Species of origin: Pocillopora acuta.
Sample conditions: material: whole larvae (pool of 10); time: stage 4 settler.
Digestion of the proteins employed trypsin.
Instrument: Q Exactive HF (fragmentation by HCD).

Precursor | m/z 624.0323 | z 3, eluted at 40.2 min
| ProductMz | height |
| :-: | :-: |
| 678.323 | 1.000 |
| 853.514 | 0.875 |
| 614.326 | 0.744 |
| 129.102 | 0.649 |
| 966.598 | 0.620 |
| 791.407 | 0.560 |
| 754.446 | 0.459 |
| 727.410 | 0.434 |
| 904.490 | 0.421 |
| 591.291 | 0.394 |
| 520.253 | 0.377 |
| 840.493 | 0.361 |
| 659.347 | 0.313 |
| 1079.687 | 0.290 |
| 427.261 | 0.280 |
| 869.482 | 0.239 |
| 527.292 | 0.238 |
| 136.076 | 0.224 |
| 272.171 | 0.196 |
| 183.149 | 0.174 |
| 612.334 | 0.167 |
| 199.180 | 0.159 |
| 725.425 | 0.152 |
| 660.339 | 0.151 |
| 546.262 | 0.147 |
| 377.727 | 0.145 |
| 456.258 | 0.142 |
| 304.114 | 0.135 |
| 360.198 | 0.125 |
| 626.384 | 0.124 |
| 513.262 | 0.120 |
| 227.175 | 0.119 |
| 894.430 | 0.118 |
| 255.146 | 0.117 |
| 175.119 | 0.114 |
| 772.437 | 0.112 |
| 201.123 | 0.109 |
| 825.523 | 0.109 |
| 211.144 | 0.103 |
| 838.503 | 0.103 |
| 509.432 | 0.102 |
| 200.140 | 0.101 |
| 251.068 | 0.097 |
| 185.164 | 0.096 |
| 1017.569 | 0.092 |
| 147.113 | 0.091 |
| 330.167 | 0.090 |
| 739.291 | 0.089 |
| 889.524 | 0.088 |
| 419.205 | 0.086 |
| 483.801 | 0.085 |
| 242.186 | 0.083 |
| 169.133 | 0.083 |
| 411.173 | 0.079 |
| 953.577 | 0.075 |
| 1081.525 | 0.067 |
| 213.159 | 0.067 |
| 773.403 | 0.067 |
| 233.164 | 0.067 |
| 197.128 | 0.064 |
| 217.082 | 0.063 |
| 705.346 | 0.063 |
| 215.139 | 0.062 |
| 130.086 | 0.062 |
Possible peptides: {"KLPTSVQVILLSATM(+15.99)PR": "99%"}
Elemental formula: C83H148N22O24S
Calculated mass: 1869.0758 Da
Intensity explained: 71%
Bonds covered: 12 of 16
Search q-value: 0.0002
Protein match: RNA helicase (pdam_00023652, A0A3M6TQ04)
Protein positions: 214-230
Neutral mass: 1869.075 Da
Order not fixed by the main ion series: K1-L2, P3-V6
Fragment annotation:
| m/z | ion |
|---|---|
| 678.32 | y6 |
| 853.51 | b8 |
| 614.33 | y6-64 |
| 966.60 | b9 |
| 791.41 | y7 |
| 754.45 | b7 |
| 727.41 | y7-64 |
| 904.49 | y8 |
| 591.29 | y5 |
| 520.25 | y4 |
| 840.49 | y8-64 |
| 1079.69 | b10 |
| 427.26 | b8(2+) |
| 527.29 | y5-64 |
| 272.17 | y2 |
| 183.15 | int(LP-28) |
| 612.33 | int(PTSVQV) |
| 199.18 | int(IL-28) |
| 377.73 | b7(2+) |
| 456.26 | y4-64 |
| 626.38 | b6 |
| 227.18 | int(IL) |
| 255.15 | y2-17 |
| 175.12 | y1 |
| 201.12 | int(LS) |
| 825.52 | a8 |
| 211.14 | int(LP) |
| 185.16 | int(VI-28) |
| 1017.57 | y9 |
| 419.21 | y3 |
| 483.80 | b9(2+) |
| 242.19 | b2 |
| 953.58 | y9-64 |
| 213.16 | int(VI) |
| 773.40 | y7-18 |
Apparently also in the isolation window: TDLM(+15.99)DFPYPIIADQGR [z=3] - b2 217.08, b3 330.17, y3 360.20, y5 546.26, y6 659.35, b6 739.29, y8 869.48